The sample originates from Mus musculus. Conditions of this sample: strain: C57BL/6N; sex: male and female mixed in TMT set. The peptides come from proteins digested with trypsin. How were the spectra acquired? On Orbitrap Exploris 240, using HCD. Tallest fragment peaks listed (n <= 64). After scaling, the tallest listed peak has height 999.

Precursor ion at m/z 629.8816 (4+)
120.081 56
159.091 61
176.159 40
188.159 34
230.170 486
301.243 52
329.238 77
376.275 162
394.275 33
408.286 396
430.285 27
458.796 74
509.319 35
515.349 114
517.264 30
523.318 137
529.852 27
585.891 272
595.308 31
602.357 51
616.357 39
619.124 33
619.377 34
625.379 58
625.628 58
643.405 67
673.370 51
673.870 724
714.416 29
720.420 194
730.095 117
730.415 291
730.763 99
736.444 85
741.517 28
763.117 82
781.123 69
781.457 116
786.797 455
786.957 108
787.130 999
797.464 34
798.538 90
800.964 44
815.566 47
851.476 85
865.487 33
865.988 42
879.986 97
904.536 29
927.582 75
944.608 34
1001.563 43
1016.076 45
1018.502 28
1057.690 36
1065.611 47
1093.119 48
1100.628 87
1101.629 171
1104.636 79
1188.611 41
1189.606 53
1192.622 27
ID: [TMT6plex]-VTK[TMT6plex]EEWDIIEGLIRK[TMT6plex]
Match probability: 0.99
Close rivals: -
Mods: a TMT 6/10/11-plex tag on the N-terminus, a TMT 6/10/11-plex tag on K3 and a TMT 6/10/11-plex tag on K15
Monoisotopic mass: 2515.4982 Da
Precursor error: -0.4 ppm
Explained intensity: 56%
Cleavages seen: 12 of 14
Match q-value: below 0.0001
Protein: 2,4-dienoyl-CoA reductase [(3E)-enoyl-CoA-producing], mitochondrial (Decr1, Q9CQ62)
Residues whose order the peaks leave open: L12-R14
Peak labels:
120.081 56 ?
159.091 61 immonium W
176.159 40 ?
188.159 34 ?
230.170 486 whole tag
301.243 52 a1
329.238 77 b1
376.275 162 y1
394.275 33 b3++
408.286 396 y5++
430.285 27 b2
458.796 74 b4++
509.319 35 ?
515.349 114 y2-NH3
517.264 30 ?
523.318 137 b5++
529.852 27 ?
585.891 272 y8++
595.308 31 ?
602.357 51 ?
616.357 39 b6++
619.124 33 ?
619.377 34 ?
625.379 58 parent-H2O++++
625.628 58 parent-NH3++++
643.405 67 y9++
673.370 51 ?
673.870 724 b7++
714.416 29 b14+++
720.420 194 ?
730.095 117 y14+++
730.415 291 b8++
730.763 99 ?
736.444 85 y10++
741.517 28 y4-NH3
763.117 82 ?
781.123 69 ?
781.457 116 ?
786.797 455 ?
786.957 108 b9++
787.130 999 ?
797.464 34 ?
798.538 90 y5-NH3
800.964 44 y11++
815.566 47 y5
851.476 85 b10++
865.487 33 y12++
865.988 42 y12++ 13C
879.986 97 b11++
904.536 29 ?
927.582 75 y6-NH3
944.608 34 y6
1001.563 43 ?
1016.076 45 ?
1018.502 28 ?
1057.690 36 y7
1065.611 47 ?
1093.119 48 ?
1100.628 87 ?
1101.629 171 ?
1104.636 79 ?
1188.611 41 ?
1189.606 53 ?
1192.622 27 ?